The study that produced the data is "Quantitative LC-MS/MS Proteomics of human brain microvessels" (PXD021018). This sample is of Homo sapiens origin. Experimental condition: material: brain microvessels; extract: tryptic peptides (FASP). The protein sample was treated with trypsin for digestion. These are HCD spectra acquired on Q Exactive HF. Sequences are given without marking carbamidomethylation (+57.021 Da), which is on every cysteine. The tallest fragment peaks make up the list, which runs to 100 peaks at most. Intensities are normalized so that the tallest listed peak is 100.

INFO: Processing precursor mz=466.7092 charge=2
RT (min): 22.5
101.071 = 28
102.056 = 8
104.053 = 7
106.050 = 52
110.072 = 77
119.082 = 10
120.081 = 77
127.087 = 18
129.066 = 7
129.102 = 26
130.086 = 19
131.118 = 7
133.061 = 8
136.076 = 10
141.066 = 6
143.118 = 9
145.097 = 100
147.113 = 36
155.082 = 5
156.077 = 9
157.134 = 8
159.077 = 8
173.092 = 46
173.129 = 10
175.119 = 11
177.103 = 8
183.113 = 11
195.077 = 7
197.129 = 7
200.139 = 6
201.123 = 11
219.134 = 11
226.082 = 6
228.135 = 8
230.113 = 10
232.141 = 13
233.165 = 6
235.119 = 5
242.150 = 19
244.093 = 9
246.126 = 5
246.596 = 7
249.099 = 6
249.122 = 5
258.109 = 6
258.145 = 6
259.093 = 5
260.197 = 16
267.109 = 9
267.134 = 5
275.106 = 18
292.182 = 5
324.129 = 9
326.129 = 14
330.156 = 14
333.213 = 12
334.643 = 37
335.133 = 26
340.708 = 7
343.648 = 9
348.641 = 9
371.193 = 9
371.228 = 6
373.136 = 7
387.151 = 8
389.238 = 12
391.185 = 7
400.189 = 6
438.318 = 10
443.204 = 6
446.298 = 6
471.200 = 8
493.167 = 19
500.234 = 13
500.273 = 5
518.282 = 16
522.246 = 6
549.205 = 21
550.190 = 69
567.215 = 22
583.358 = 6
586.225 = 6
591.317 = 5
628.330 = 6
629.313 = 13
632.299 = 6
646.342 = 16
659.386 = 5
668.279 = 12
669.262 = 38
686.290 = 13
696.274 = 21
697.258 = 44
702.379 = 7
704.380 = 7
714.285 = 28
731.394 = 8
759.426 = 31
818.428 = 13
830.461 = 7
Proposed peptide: QDEHGFIS
ID confidence: 0.95
Precursor mass error: +0.3 ppm | Share of listed intensity explained: 38% | Backbone bonds with an ion: 5 of 7 | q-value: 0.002 | From protein: Alpha-crystallin B chain (CRYAB, P02511)
Marked peaks:
ion	m/z
a1	101.07
E immonium	102.06
y1	106.05
H immonium	110.07
F immonium	120.08
y2-H2O	201.12
y2	219.13
b2-H2O	226.08
b2	244.09
b4-H2O²⁺	246.60
b5-H2O²⁺	275.11
int. EHG	324.13
b6-H2O²⁺	348.64
b3	373.14
int. EHGF	471.20
b4-NH3	493.17
b5-H2O	549.21
b5-NH3	550.19
b5	567.22
a6	686.29
b6-H2O	696.27
b6-NH3	697.26
b6	714.29